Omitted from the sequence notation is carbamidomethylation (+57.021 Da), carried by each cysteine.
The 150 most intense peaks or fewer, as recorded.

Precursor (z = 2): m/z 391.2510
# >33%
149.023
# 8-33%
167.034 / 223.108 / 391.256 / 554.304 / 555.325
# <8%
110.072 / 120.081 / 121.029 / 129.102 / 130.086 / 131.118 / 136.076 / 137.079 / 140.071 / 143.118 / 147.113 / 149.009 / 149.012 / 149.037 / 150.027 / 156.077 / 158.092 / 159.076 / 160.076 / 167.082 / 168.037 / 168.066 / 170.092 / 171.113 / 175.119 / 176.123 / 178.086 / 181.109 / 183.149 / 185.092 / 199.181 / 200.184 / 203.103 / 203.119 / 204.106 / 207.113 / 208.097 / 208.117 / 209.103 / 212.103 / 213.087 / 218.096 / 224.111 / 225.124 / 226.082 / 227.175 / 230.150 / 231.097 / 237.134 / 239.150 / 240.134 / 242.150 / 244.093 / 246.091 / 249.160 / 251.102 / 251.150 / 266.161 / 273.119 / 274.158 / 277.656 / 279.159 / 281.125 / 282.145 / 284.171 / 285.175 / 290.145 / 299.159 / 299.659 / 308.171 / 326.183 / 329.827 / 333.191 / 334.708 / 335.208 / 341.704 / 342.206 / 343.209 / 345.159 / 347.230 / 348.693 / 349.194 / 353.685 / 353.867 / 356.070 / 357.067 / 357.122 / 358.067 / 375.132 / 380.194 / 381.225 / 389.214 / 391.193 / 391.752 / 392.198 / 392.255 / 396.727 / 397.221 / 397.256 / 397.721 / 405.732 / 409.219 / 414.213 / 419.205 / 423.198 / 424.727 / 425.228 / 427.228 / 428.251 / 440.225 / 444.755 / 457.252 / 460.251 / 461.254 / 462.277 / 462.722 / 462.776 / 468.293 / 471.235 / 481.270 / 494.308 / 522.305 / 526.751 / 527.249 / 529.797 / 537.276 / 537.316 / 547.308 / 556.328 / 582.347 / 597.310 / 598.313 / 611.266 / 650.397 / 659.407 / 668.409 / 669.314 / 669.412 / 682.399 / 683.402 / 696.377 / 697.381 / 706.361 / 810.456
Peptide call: ILSALHK (prob. 90%)
PTMs: none
Chemical formula: C36H64N10O9
Precursor mass error: +2.1 ppm
Intensity explained: 13%
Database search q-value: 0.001
Stretches of unproven order: none
Peak labels: y(5) (555.325); a(2) (199.181); y(1)-H2O (129.102); immonium H (110.072); y(6) (668.409); y(2) (284.171); y(5) 13C (556.328); y(2)-H2O (266.161); y(6) 13C (669.412); b(2) (227.175); y(1) (147.113); a(2) 13C (200.184); y(1)-NH3 (130.086); y(5)-H2O (537.316); y(3) (397.256); y(6)-H2O (650.397); y(4) (468.293); y(2) 13C (285.175); y(6)++ (334.708)
Apparently also in the isolation window: TENMVHAVDR (3+, m/z 391.19): y(1) (175.119); b(2) (231.097); y(2) (290.145); y(3) (389.214); y(4) (460.251); y(5) (597.310); y(6) (696.377)

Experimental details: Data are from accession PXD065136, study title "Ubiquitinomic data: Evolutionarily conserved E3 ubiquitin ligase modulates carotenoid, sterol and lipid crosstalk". The sample is from Phaffia rhodozyma. Conditions of this sample: strain: CBS 6938; genotype: wild type; material: cells; time: 12 h culture; extract: K-ε-GG ubiquitin remnant peptide enrichment. Proteolytic enzyme: trypsin. Acquisition details: instrument Q Exactive HF-X, fragmentation HCD.